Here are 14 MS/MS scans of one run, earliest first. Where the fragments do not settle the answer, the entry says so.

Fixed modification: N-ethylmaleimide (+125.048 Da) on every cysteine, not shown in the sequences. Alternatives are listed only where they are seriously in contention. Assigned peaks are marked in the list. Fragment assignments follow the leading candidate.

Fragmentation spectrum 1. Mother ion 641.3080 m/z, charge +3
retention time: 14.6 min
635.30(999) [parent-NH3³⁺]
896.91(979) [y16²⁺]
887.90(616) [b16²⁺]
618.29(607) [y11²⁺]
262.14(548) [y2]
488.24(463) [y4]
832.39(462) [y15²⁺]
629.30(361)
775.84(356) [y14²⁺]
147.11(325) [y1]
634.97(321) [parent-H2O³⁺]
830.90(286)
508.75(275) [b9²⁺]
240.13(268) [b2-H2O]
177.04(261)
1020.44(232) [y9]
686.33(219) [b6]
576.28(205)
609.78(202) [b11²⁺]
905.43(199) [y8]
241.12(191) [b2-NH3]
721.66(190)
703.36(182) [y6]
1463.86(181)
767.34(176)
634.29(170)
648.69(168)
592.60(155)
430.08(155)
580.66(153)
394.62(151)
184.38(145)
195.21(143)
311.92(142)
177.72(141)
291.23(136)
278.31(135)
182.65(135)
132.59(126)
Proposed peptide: KELAEDSKDSDSKPEDK with an M+1 precursor (99%)
Chemical formula: C78H129N21O35
Theoretical neutral mass: 1919.8960 Da
Backbone bonds with an ion: 10 of 16

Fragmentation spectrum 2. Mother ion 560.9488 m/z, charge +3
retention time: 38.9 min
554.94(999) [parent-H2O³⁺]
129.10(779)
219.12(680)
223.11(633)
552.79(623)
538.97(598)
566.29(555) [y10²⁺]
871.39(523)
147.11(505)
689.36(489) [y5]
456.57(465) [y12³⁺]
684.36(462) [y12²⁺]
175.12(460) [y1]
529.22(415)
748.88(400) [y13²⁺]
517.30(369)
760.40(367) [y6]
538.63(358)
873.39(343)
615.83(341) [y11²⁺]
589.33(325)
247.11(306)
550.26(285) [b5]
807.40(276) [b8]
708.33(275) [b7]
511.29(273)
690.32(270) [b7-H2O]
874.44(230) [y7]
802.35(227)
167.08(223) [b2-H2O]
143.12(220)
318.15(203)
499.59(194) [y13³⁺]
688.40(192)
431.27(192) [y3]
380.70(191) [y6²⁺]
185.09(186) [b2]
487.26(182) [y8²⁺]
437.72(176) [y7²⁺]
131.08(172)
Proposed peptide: [Acetyl]-AAEHVSAVNAEEKQR (45%)

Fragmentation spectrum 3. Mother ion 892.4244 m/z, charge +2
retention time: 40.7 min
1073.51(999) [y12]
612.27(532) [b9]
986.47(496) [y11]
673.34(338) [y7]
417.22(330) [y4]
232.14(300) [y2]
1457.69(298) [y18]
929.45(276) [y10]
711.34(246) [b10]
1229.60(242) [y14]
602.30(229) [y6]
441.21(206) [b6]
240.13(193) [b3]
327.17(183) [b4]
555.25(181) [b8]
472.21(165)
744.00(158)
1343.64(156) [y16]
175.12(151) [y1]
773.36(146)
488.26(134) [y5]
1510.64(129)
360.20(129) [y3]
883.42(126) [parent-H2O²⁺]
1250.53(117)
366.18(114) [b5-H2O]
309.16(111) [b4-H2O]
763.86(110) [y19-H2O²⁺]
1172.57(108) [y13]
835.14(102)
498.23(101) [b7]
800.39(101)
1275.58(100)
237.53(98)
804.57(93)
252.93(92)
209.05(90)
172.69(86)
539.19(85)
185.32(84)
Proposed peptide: [Delta:H(2)C(2)]-GGVSGGGGGVSGGAQANAGQGR (90%)
Theoretical neutral mass: 1782.8357 Da
Error: -0.8 ppm
Backbone bonds with an ion: 16 of 21
Protein match: LP18708p (nocte, Q9W2U7)

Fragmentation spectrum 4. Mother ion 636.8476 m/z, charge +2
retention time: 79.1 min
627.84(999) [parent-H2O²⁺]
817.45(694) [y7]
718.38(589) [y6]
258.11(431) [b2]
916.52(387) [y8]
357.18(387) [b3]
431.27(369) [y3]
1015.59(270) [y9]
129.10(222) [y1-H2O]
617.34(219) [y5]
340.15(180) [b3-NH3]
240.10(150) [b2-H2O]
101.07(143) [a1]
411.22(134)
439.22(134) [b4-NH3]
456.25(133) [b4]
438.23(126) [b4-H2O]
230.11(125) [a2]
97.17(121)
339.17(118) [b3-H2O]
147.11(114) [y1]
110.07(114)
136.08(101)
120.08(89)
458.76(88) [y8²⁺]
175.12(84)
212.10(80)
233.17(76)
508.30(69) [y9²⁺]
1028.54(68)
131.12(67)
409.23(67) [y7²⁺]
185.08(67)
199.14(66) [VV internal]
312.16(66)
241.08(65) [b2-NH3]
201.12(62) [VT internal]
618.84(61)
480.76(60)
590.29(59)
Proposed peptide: QEVVVTADQRK (99%)
Chemical formula: C53H93N17O19
Theoretical neutral mass: 1271.6834 Da
Error: -2.1 ppm
Backbone bonds with an ion: 7 of 10
Protein match: GH01576p (msk, Q86NK4)

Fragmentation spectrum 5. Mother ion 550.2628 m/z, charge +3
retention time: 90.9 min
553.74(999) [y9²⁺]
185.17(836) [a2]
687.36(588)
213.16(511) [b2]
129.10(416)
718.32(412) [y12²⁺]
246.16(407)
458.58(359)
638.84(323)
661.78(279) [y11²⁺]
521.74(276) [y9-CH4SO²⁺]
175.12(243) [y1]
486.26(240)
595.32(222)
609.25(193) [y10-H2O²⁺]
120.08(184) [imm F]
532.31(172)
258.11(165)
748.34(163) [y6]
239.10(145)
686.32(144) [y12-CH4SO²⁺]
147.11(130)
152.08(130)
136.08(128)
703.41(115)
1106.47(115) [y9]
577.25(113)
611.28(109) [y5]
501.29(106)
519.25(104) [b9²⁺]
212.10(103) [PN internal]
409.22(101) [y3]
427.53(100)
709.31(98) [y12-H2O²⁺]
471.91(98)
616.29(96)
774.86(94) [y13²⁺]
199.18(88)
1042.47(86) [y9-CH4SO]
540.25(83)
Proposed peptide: VLLSEPNM[Oxidation]HSDFSR with an M+1 precursor (90%)
Chemical formula: C70H110N20O24S
Theoretical neutral mass: 1646.7723 Da
Backbone bonds with an ion: 8 of 13
Protein match: Neuropathy target esterase sws (sws, Q9U969)

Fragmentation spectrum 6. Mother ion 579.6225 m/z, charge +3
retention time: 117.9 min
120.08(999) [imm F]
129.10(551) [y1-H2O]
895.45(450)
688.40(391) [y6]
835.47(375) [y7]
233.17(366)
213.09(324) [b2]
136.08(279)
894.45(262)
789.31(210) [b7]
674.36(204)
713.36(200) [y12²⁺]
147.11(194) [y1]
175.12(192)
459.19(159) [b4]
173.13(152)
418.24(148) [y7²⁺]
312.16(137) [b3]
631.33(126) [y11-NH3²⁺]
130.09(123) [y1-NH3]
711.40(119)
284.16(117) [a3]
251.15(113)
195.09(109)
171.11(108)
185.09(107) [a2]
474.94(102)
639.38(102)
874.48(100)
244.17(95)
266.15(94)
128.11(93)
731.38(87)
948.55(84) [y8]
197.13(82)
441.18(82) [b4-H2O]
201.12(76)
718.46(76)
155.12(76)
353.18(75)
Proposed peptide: [Delta:H(2)C(2)]-EGVM[Oxidation]QSDLFGDQLKK (90%)
Theoretical neutral mass: 1735.8451 Da
Error: +0.3 ppm
Backbone bonds with an ion: 7 of 14
Protein match: Glutamate synthase [NADH] (Glts, M9NFH8)

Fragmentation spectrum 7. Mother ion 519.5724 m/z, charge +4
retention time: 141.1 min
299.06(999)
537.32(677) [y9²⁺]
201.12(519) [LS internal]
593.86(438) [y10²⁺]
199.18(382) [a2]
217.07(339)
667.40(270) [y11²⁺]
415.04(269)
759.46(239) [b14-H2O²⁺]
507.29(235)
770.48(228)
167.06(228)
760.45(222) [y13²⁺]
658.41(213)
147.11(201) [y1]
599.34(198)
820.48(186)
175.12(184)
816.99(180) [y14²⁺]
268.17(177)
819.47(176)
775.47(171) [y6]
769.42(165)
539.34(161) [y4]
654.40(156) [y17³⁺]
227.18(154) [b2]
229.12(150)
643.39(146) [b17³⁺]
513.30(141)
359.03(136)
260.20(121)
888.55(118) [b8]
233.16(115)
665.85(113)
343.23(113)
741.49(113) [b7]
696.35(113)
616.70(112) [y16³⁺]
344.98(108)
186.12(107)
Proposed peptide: ILSKLSVFLGLQHVHVRK with an M+1 precursor (99%)
Chemical formula: C97H164N28O22
Theoretical neutral mass: 2073.2575 Da
Backbone bonds with an ion: 10 of 17
Protein match: Tubulin-specific chaperone D (Tbcd, Q9VQ78)

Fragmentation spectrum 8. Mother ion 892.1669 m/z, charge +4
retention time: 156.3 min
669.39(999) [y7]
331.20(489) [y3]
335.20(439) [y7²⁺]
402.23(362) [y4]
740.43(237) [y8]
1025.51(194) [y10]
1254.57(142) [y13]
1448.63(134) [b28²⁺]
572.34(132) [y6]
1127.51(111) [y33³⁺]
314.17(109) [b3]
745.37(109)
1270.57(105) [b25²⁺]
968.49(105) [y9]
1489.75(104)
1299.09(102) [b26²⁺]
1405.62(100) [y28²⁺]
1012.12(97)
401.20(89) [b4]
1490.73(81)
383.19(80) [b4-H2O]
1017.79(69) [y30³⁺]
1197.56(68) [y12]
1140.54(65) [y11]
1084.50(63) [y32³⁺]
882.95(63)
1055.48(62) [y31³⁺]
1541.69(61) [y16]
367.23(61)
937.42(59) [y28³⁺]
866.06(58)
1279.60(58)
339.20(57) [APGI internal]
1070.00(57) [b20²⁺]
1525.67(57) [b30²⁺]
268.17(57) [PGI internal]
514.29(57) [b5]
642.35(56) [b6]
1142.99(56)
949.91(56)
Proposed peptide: LAESLQICGGAGEHNPHLADATGGN[Deamidated]GCAPGIAPSK with an M+1 precursor (90%)
Chemical formula: C150H234N44O53S2
Theoretical neutral mass: 3563.6409 Da
Backbone bonds with an ion: 19 of 34
Protein match: 205 kDa microtubule-associated protein (Map205, P23226)

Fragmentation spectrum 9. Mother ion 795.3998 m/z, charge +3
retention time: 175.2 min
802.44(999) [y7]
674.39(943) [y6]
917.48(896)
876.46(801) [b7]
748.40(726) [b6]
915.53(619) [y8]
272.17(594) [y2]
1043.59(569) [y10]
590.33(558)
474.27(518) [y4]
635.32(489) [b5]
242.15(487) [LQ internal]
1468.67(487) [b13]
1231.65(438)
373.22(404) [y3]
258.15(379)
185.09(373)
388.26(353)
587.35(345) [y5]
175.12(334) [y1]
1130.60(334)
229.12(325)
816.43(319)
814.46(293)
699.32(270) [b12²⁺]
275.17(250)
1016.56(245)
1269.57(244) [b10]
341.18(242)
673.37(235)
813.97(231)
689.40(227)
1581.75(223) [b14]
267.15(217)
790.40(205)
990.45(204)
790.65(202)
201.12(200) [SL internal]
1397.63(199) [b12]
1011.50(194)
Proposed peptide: RSDYLLQYDDAGALQSLTTPR with an M+1 precursor (99%)
Chemical formula: C103H163N29O36
Theoretical neutral mass: 2382.1816 Da
Backbone bonds with an ion: 14 of 20
Protein match: Teneurin-m (Ten-m, O61307)

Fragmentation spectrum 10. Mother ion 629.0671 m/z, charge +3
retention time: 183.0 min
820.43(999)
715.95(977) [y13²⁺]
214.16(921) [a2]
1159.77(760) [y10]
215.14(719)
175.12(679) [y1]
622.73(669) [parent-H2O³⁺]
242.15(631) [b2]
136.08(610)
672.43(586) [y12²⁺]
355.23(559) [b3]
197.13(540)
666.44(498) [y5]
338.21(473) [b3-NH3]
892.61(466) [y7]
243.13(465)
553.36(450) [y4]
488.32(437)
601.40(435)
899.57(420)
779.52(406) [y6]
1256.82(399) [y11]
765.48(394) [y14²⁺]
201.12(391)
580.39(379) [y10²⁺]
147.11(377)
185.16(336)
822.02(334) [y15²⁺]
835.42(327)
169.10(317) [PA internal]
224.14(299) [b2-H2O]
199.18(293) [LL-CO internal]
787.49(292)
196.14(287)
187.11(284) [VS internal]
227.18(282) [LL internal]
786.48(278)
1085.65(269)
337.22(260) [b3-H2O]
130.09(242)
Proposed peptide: QLLVSSPPAVLILHLKR with an M+1 precursor (99%)
Chemical formula: C88H154N24O21
Theoretical neutral mass: 1883.1720 Da
Backbone bonds with an ion: 11 of 16
Protein match: Ubiquitin carboxyl-terminal hydrolase 16/45 (Usp16-45, Q9W4C3)

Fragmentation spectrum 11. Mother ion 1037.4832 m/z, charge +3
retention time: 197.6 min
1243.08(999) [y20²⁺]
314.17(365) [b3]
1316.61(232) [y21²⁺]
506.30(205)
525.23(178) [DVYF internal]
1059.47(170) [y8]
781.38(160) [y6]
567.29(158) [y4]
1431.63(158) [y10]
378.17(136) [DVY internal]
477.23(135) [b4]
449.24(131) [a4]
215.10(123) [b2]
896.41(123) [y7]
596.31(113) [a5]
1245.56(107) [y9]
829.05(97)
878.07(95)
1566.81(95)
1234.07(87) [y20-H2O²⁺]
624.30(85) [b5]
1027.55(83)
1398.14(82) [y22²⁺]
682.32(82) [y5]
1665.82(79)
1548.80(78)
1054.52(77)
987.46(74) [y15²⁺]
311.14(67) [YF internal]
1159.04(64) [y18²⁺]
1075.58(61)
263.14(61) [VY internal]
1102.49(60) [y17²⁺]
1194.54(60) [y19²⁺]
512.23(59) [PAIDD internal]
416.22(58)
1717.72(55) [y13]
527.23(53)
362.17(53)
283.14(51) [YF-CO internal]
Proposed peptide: VDVYFPAIDDKKNGDWWYDVDTYQR with an M+2 precursor (99%)
Chemical formula: C144H198N34O44
Theoretical neutral mass: 3107.4301 Da
Backbone bonds with an ion: 16 of 24
Protein match: Glucosidase II subunit alpha (GCS2alpha, Q7KMM4)

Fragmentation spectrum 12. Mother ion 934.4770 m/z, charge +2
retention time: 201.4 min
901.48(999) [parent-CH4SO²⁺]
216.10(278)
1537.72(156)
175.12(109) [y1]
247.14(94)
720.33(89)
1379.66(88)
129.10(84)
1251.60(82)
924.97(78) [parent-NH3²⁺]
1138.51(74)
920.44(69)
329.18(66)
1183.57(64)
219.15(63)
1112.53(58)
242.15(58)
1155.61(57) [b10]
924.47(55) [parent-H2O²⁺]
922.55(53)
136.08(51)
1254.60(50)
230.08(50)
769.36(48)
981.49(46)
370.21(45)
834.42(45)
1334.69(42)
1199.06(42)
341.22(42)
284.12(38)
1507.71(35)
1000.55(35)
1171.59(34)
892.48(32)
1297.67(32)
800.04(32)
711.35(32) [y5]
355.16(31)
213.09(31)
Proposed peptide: LTGQEELIRDLEM[Oxidation]FR with an M+2 precursor (55%)

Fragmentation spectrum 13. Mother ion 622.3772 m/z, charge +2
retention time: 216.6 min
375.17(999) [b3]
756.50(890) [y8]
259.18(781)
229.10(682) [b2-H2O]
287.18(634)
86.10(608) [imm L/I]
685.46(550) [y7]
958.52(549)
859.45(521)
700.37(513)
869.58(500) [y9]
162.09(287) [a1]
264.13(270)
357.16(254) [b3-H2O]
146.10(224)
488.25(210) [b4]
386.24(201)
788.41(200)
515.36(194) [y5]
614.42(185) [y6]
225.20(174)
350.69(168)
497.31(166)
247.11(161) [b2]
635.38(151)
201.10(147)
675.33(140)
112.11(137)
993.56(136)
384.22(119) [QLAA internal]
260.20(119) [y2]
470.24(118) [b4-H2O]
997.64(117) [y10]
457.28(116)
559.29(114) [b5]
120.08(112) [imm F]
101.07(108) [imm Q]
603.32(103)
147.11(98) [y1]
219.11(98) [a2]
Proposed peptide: [Acetyl]-FGQLAAVAAILK (75%)

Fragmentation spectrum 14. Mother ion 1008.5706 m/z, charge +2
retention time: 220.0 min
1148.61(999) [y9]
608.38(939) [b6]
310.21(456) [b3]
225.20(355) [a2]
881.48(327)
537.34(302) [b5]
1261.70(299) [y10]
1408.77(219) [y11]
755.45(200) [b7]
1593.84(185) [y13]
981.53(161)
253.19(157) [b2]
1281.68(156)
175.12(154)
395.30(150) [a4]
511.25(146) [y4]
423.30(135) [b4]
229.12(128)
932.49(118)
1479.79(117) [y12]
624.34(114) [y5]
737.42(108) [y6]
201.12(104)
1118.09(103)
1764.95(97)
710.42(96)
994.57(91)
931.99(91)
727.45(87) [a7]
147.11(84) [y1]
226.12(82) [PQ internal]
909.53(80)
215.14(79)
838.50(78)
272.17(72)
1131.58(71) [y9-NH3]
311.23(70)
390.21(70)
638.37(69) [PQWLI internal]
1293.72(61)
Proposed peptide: [Delta:H(2)C(2)]-LLGLNAFLPQWLINSYK (90%)
Theoretical neutral mass: 2015.1244 Da
Error: +1.1 ppm
Backbone bonds with an ion: 11 of 16
Protein match: Nuclear pore complex protein Nup160 homolog (Nup160, Q9VKJ3)

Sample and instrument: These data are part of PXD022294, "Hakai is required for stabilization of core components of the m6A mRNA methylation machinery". In terms of species, the sample is from Drosophila melanogaster. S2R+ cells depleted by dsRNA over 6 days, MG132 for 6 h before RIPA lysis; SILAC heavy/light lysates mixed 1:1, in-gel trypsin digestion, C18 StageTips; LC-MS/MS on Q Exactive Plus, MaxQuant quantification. Experimental condition: strain: S2R+; material: cells; genotype: control knockdown (lacZ dsRNA). The protein sample was treated with trypsin for digestion. Peptides were fragmented with HCD and the spectra were recorded on Q Exactive Plus.